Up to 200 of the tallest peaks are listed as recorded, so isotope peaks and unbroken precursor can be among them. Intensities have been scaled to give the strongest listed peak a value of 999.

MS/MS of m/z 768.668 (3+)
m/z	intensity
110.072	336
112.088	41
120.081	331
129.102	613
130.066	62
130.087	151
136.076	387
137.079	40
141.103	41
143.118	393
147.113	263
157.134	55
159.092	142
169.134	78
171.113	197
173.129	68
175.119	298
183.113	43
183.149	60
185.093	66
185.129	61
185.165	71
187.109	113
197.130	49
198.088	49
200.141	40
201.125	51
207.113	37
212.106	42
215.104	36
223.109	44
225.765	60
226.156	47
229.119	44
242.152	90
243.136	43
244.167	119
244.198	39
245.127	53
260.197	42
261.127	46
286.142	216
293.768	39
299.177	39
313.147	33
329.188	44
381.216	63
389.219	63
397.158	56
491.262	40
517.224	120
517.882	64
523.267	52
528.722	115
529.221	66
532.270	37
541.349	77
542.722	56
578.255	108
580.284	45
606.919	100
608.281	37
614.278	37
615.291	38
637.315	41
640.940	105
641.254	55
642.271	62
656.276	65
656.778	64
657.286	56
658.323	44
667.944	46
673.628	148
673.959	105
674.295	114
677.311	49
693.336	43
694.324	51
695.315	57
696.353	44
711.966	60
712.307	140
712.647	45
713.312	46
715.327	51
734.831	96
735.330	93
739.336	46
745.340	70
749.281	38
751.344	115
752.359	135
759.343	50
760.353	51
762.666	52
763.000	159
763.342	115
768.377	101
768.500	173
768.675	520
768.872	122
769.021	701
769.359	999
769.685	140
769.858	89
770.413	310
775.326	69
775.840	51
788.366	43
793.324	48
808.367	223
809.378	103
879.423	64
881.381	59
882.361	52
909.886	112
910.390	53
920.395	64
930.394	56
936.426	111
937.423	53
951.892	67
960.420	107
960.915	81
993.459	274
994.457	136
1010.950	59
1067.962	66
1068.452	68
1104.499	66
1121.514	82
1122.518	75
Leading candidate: AVDVTGPDGSFVQGGAGGGGGGFGSR + a calcium ion in place of two protons (+37.947 Da) (site open) (prob. 90%)
Protein: Uncharacterized protein (A0A3B6QC70) | Location: 67-92 | Taxon: Triticum aestivum
Peak annotations: 112.088: Imm-R-NH3 | 120.081: Imm-F | 143.118: a2 | 171.113: b2 | 175.119: y1 | 245.127: y2-NH3 | 286.142: b3 | 523.267: y5 | 580.284: y6 | 637.315: y7 | 673.628: y23³⁺ | 673.959: y23³⁺ M+1 | 674.295: y23³⁺ M+2 | 677.311: y8-NH3 | 694.324: y8 | 751.344: y9 | 762.666: p-H2O³⁺ | 763.000: p-NH3³⁺ | 763.342: p-NH3³⁺ M+1 | 768.675: p³⁺ | 793.324: b8 | 808.367: y10 | 879.423: y11 | 881.381: y20²⁺ | 909.886: y21²⁺ | 910.390: y21²⁺ M+1 | 936.426: y12 | 937.423: y12 M+1 | 951.892: y22-NH3²⁺ | 960.420: y22²⁺ | 960.915: y22²⁺ M+1 | 993.459: y13 | 994.457: y13 M+1 | 1104.499: y14-NH3 | 1121.514: y14 | 1122.518: y14 M+1

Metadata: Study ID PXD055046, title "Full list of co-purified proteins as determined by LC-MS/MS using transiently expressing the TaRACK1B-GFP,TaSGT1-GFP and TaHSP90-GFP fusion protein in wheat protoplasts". Sample origin: Triticum aestivum. GFP-tagged wheat proteins TaRACK1B, TaSGT1 and TaHSP90 were transiently expressed in wheat protoplasts and immunoprecipitated to identify their co-purifying interacting proteins by LC-MS/MS. Each run holds the pull-down of one bait protein. Sample details: material: protoplasts; genotype: transient expression of TaSGT1-GFP; treatment: bait TaSGT1-GFP; time: 16 h after transfection; extract: immunoprecipitation eluate. Peptides were generated by digestion with trypsin. Fragmentation technique: HCD.